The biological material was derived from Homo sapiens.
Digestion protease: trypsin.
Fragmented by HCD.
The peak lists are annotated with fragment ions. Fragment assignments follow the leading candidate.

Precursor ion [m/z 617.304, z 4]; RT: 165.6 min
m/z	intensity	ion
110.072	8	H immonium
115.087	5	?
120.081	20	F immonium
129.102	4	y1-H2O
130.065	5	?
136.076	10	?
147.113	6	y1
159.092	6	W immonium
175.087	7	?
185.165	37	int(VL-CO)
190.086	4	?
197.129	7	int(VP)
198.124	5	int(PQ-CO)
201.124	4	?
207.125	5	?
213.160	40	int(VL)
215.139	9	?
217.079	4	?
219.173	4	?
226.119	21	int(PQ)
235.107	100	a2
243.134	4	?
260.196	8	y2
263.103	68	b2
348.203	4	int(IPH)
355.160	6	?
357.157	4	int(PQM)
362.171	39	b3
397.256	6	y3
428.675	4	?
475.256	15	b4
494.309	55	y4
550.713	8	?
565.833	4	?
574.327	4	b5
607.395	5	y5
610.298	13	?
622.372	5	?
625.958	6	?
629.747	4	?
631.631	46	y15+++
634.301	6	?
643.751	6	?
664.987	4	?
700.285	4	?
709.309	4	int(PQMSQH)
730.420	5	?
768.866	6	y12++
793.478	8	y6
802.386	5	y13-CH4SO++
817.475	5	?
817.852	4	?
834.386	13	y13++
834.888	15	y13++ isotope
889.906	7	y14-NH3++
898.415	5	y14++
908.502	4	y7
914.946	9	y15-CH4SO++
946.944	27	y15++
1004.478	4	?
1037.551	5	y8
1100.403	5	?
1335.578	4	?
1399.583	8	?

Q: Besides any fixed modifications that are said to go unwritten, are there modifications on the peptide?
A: Yes, the following: oxidation on M12.

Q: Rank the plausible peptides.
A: DFVLVPQMSQHM[Oxidation]EDWIPHLK (prob. 95%)

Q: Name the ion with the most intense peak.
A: The peak at m/z 235.107 is a2: the first 2 residues (DF), charge 1+, minus CO.

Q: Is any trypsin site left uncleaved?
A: Zero.

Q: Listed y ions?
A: y1, y2, y3, y4, y5, y6, y7, y8, y12, y13, y14 and y15.